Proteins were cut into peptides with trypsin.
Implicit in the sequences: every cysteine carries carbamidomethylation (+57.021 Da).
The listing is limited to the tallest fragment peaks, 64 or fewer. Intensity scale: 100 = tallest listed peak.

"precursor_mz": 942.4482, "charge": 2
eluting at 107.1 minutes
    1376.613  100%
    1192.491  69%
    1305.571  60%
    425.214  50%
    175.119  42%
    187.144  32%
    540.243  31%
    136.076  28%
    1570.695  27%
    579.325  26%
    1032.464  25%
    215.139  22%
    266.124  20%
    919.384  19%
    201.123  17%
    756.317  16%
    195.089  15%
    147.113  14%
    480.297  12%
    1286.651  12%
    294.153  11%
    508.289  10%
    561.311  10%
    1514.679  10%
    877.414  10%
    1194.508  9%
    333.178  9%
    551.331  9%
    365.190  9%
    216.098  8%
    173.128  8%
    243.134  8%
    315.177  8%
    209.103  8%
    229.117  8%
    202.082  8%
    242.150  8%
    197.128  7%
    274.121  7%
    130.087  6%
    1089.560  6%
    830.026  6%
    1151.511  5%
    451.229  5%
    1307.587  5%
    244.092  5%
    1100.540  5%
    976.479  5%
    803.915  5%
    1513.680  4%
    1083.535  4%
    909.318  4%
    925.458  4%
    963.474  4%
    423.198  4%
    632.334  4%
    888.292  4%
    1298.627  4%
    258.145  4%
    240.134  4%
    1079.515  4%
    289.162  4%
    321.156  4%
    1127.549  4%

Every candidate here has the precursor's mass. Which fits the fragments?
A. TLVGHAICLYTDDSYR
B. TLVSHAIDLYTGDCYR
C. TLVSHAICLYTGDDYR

Choose A, TLVGHAICLYTDDSYR.

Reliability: confident
Fragment matches:
175.12  y1
425.21  y3
540.24  y4
756.32  y6
919.38  y7
1032.46  y8
1192.49  y9
1305.57  y10
1376.61  y11
1513.68  y12
1570.70  y13
215.14  b2
508.29  b5
579.33  b6
321.16  y2-NH3
197.13  b2-H2O
561.31  b6-H2O
187.14  a2
480.30  a5
551.33  a6
195.09  internal-GH
209.10  internal-HA
266.12  internal-GHA
274.12  internal-IC
136.08  immonium Y